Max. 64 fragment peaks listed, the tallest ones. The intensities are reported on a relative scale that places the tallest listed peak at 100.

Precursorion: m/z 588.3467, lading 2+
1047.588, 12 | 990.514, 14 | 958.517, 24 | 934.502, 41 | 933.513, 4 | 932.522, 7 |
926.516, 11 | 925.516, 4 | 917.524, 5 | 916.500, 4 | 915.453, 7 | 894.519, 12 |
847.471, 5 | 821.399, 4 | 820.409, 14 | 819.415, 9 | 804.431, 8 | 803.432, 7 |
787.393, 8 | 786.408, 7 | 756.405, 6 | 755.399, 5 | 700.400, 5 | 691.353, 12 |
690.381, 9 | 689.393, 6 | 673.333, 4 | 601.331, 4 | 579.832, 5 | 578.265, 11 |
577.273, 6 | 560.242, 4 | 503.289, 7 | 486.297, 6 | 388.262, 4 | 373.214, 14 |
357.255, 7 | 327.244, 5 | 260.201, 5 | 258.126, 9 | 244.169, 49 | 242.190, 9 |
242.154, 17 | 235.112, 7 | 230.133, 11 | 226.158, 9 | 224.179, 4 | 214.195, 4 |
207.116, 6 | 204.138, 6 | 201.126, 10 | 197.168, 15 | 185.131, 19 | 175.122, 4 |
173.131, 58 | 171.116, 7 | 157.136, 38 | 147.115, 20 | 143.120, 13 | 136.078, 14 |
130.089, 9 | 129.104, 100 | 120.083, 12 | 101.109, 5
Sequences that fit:
1. KISFVDELPK	secure
Theoretical neutral mass: 1174.6598 Da
Error: +16.2 ppm
Backbone bonds with an ion: 9 of 9
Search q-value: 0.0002
Observed mass: 1174.679 Da
Residues whose order the peaks leave open: none
Assigned peaks: 147.115 is y1, 244.169 is y2, 357.255 is y3, 486.297 is y4, 601.331 is y5, 700.400 is y6, 847.471 is y7, 934.502 is y8, 1047.588 is y9, 242.190 is b2, 932.522 is b8, 129.104 is y1-H2O, 130.089 is y1-NH3, 226.158 is y2-H2O, 916.500 is y8-H2O, 224.179 is b2-H2O, 101.109 is a1, 214.195 is a2, 579.832 is p-NH3(2+), 120.083 is Imm-F

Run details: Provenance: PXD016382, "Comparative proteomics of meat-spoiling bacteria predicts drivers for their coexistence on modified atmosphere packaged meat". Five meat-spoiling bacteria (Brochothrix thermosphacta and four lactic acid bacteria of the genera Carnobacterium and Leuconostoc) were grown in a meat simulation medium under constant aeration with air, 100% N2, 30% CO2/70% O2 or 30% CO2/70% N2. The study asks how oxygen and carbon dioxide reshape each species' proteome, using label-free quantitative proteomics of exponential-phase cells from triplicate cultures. Sample conditions: material: bacterial cells; medium: meat simulation medium; time: exponential growth phase. The protein sample was treated with trypsin for digestion. The instrument was Q Exactive HF-X, and the fragmentation method was HCD.